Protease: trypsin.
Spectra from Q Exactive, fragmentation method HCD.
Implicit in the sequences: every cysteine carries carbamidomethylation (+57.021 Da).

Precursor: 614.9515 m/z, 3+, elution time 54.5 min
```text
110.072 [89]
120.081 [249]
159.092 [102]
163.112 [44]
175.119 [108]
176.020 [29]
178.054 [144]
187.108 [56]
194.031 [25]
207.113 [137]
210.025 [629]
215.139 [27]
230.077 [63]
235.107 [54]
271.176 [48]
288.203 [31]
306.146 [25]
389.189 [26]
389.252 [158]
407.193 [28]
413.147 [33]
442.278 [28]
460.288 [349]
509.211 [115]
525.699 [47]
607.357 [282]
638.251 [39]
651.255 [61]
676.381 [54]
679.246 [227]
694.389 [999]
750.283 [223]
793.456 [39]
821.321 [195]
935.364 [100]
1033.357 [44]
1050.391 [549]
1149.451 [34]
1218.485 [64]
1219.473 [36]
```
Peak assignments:
| m/z | ion |
|---|---|
| 175.12 | y1 +R |
| 288.20 | y2 +I |
| 389.25 | y3 +T |
| 460.29 | y4 +A |
| 607.36 | y5 +F |
| 694.39 | y6 +S |
| 793.46 | y7 +V |
| 413.15 | b3 +[-17.0265]-QDW |
| 679.25 | b5 +EH |
| 750.28 | b6 +A |
| 821.32 | b7 +A |
| 935.36 | b8 +N |
| 1050.39 | b9 +D |
| 525.70 | b9++ |
| 1149.45 | b10 +V |
| 271.18 | y2-NH3 |
| 442.28 | y4-H2O |
| 676.38 | y6-H2O |
| 1033.36 | b9-NH3 |
| 1218.49 | b11-H2O |
| 1219.47 | b11-NH3 |
| 651.26 | a5 |
| 187.11 | internal VS |
| 207.11 | internal SF-CO |
| 215.14 | internal TI |
| 230.08 | internal ND |
| 235.11 | internal SF |
| 306.15 | internal SFA |
| 407.19 | internal SFAT |
| 110.07 | Imm-H |
| 120.08 | Imm-F |
| 159.09 | Imm-W |
Hits:
#1 [-17.0265]-QDWEHAANDVSFATIR - 99%
Elemental formula: C81H115N23O27; Calculated mass: 1841.8333 Da; Precursor error: -0.3 ppm; Explained intensity: 81%; Bond coverage: 12 of 15; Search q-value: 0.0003; Measured neutral mass: 1841.833 Da; Residues the ladder does not order: Q1-W3, E4-H5